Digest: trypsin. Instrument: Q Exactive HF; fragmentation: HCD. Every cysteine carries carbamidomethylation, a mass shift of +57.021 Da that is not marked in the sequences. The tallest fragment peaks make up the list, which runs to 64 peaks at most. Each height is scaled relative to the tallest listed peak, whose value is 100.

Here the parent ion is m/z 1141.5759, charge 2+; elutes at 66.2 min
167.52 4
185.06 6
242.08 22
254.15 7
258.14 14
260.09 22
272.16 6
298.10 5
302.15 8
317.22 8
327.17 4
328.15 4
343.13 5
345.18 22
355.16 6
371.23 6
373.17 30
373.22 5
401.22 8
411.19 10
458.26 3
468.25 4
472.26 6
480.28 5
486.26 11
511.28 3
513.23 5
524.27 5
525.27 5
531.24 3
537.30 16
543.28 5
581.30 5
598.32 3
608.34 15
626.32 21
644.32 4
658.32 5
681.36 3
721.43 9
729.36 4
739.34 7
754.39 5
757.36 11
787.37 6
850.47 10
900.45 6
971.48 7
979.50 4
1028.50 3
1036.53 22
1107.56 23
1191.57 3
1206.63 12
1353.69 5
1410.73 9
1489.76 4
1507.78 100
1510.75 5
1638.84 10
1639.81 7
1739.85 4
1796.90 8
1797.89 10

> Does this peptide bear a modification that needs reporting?
No modifications to list.

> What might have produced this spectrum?
#1 DSGLLGTMPGFVAGEELAGYGLK, probability 99%

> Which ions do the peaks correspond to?
317.22 -> y3; 480.28 -> y4; 537.30 -> y5; 608.34 -> y6; 721.43 -> y7; 850.47 -> y8; 979.50 -> y9; 1036.53 -> y10; 1107.56 -> y11; 1206.63 -> y12; 1353.69 -> y13; 1410.73 -> y14; 1507.78 -> y15; 754.39 -> y15++; 1638.84 -> y16; 1739.85 -> y17; 1796.90 -> y18; 260.09 -> b3; 373.17 -> b4; 486.26 -> b5; 543.28 -> b6; 644.32 -> b7; 1489.76 -> y15-H2O; 185.06 -> b2-H2O; 242.08 -> b3-H2O; 355.16 -> b4-H2O; 468.25 -> b5-H2O; 525.27 -> b6-H2O; 626.32 -> b7-H2O; 757.36 -> b8-H2O; 345.18 -> a4; 458.26 -> a5; 254.15 -> internal-LGT-H2O; 258.14 -> internal-SGL; 272.16 -> internal-LGT; 302.15 -> internal-PGF; 401.22 -> internal-PGFV; 472.26 -> internal-PGFVA; 1797.89 -> y18 isotope